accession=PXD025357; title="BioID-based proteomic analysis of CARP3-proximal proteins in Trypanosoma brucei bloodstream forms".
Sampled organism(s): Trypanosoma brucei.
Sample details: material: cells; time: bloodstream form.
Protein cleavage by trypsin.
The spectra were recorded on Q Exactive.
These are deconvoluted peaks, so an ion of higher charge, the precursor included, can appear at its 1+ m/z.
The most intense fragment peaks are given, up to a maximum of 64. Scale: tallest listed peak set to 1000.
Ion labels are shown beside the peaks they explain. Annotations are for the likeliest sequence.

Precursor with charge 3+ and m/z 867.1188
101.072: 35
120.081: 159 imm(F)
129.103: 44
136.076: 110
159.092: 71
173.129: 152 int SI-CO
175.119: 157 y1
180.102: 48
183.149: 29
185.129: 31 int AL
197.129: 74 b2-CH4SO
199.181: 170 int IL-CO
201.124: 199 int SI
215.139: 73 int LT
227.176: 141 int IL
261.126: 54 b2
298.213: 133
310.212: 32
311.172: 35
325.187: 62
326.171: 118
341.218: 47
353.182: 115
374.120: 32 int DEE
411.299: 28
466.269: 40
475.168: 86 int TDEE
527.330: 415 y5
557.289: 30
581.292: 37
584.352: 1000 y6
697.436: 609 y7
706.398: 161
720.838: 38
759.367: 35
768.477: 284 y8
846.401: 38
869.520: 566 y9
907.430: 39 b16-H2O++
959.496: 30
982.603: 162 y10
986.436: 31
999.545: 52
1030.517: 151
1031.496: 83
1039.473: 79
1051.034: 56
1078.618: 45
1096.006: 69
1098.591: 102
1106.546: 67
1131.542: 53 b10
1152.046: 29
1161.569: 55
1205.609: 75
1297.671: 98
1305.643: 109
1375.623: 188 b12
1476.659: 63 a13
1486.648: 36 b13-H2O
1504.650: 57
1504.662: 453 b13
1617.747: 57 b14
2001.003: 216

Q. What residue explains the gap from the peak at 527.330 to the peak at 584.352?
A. The two peaks differ by 57.022; this matches glycine (G), residue mass 57.021.

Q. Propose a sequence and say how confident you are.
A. LM[+15.9949]FSIDHAVTDEEILTALGPLAAR
Estimated confidence: 99%

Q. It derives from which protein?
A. RNA-binding protein (Tb06.26G9.840, Q587B0), residues 278 to 301.

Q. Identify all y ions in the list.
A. y1, y5, y6, y7, y8, y9 and y10.

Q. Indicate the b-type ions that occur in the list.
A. b2, b10, b12, b13 and b14.

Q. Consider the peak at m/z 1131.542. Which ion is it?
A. m/z 1131.542 is assigned as b10, that is, the first 10 residues (LMFSIDHAVT), charge 1+.